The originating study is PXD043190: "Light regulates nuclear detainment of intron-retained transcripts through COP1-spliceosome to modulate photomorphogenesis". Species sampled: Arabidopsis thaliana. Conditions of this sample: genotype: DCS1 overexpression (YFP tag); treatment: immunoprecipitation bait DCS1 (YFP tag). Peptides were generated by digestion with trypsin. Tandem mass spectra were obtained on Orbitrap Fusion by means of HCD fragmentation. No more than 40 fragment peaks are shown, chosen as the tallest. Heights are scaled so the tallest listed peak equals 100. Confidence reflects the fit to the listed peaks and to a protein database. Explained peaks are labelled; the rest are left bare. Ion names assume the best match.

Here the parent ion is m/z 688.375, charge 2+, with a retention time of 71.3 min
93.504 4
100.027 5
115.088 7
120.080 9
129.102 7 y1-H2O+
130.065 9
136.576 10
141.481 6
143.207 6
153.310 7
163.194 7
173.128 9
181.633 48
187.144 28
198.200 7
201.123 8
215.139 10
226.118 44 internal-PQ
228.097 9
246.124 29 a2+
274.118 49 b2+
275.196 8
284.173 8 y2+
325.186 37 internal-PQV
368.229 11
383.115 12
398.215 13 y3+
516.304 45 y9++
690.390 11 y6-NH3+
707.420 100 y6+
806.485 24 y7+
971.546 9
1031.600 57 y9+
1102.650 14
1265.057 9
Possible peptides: {"SWAPQVPVLNHK": "99%"}
PTMs: none
Monoisotopic mass: 1374.7408 Da
Intensity explained: 63%
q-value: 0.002
Observed mass: 1374.735 Da